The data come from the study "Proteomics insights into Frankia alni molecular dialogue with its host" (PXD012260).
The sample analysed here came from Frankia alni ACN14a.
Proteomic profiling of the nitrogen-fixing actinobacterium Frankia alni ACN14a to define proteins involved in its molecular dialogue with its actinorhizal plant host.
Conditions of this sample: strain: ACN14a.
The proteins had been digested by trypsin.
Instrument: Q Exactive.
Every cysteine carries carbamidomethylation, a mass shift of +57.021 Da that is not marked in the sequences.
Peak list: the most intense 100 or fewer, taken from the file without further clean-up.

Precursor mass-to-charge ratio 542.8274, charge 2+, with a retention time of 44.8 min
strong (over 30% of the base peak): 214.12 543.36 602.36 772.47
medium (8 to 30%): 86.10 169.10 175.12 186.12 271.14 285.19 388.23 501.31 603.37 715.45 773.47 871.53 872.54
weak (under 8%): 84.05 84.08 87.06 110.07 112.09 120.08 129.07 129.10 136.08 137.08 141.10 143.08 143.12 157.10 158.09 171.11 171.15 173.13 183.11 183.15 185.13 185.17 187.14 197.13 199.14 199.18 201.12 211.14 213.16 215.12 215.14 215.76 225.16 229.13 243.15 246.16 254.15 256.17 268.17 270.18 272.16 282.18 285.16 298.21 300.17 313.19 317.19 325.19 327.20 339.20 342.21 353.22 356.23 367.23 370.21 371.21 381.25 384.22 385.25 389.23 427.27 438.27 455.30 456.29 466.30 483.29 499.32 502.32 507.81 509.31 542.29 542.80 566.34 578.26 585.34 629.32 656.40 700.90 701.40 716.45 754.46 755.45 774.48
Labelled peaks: 175.12 [y1 +R], 246.16 [y2 +A], 317.19 [y3 +A], 388.23 [y4 +A], 501.31 [y5 +L], 602.36 [y6 +T], 715.45 [y7 +L], 772.47 [y8 +G], 871.53 [y9 +V], 214.12 [b3 +GGV], 313.19 [b4 +V], 370.21 [b5 +G], 483.29 [b6 +L], 158.09 [y1-NH3], 229.13 [y2-NH3], 300.17 [y3-NH3], 371.21 [y4-NH3], 585.34 [y6-NH3], 754.46 [y8-H2O], 427.27 [y9-H2O++], 87.06 [a2], 186.12 [a3], 285.19 [a4], 342.21 [a5], 455.30 [a6], 129.10 [GV-CO internal], 143.08 [AA internal], 143.12 [GL-CO internal], 157.10 [GV internal], 171.11 [GL internal], 171.15 [VV-CO internal], 185.13 [LA internal], 187.14 [LT-CO internal], 197.13 [LT-H2O internal], 199.14 [VV internal], 215.14 [LT internal], 254.15 [GLT-H2O internal], 256.17 [GVV internal], 270.18 [VGL internal], 272.16 [GLT internal], 327.20 [LAAA internal], 86.10 [imm. L/I], 112.09 [imm. R-NH3], 215.12 [b3 isotope], 389.23 [y4 isotope], 502.32 [y5 isotope], 603.37 [y6 isotope], 716.45 [y7 isotope], 773.47 [y8 isotope], 774.48 [y8 2nd isotope], 872.54 [y9 isotope]
Peptide: GGVVGLTLAAAR - confident
Formula: C47H85N15O14
Calculated monoisotopic mass: 1083.6400 Da
Precursor mass error: +0.2 ppm
Backbone bonds with an ion: 9 of 11
From protein: 3-hydroxyacyl-CoA dehydrogenase type II (Short-chain type dehydrogenase/reductase) (FRAAL3518, Q0RJZ9)
Residues: 167-178
Species: Frankia alni
Measured neutral mass: 1083.640 Da